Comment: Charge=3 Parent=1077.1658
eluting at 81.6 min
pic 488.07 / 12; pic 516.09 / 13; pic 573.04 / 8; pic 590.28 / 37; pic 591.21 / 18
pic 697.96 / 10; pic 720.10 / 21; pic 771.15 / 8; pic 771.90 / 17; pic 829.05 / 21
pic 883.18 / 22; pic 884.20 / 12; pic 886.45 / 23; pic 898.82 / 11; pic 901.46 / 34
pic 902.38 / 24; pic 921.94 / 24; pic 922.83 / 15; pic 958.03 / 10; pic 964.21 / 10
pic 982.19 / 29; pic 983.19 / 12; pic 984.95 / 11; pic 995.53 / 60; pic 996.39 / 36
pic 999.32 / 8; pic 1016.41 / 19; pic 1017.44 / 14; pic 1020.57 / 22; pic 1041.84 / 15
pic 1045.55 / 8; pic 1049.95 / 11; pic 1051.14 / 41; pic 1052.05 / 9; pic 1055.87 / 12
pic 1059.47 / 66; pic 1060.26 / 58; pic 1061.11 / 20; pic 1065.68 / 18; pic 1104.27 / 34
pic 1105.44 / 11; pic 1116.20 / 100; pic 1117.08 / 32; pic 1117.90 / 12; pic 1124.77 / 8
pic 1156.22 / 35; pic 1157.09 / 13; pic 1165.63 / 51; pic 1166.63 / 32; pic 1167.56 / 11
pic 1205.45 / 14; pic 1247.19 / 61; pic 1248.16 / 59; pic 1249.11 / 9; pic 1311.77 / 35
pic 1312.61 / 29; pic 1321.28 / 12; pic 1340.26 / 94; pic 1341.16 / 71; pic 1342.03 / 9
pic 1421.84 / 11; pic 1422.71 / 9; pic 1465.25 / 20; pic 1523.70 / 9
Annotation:
590.28	y6+
901.46	y9+ +PVD
1016.41	y10+ +D
573.04	y11++ +K
697.96	y13++ +SY
829.05	y15++ +DF
886.45	y16++ +D
921.94	y17++ +A
995.53	y18++ +F
1059.47	y19++ +Q
1116.20	y20++ +L
1165.63	y21++ +V
1247.19	y22++ +Y
1311.77	y23++ +E
1340.26	y24++ +G
1421.84	y25++ +Y
1465.25	y26++ +S
999.32	b9+
1156.22	b20-H2O++
591.21	y6+ isotope
902.38	y9+ isotope
1017.44	y10+ isotope
Putative IDs: {"QGDSYGEYVLQFADDFSYKDPVDGSVVTK": "confident"}
PTMs: none | Precursor error: -0.6 ppm | Matched intensity: 48% | Bonds covered: 17 of 28 | Stretches of unproven order: Q1-D3, D15-F16, S17-Y18, P21-D23, G24-K29

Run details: The digesting enzyme was trypsin. Frag. method: CID. Fragment masses are of low resolution, good to about 0.5 m/z.